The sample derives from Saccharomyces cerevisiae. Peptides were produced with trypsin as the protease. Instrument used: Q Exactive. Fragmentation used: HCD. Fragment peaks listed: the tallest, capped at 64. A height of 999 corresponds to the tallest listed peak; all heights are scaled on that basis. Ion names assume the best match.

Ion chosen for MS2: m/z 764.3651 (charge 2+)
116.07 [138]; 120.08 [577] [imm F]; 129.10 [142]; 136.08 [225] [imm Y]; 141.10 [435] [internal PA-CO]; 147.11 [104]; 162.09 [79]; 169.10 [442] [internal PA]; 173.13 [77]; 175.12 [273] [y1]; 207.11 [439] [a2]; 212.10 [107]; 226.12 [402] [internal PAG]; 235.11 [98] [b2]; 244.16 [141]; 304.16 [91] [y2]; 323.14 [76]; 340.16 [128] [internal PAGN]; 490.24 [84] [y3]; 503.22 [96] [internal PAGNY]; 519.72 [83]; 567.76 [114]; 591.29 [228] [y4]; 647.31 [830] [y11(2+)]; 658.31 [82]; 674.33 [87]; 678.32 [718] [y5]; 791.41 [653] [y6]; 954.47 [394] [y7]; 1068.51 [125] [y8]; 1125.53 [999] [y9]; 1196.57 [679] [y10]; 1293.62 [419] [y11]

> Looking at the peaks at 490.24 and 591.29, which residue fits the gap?
They sit 101.05 apart, and that matches threonine (T) (residue mass 101.05).

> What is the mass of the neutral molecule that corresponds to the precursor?
In daltons, 1526.716, from (m/z − 1.00728) × 2.

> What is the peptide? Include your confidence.
FSPAGNYLSTWER (very strong)

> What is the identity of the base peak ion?
The peak at m/z 1125.53 is y9: the last 9 residues (GNYLSTWER), charge 1+.

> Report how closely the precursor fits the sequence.
m/z calculated: 764.3650. Resulting error: +0.2 ppm.

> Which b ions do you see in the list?
b2.

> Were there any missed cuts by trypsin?
There are none.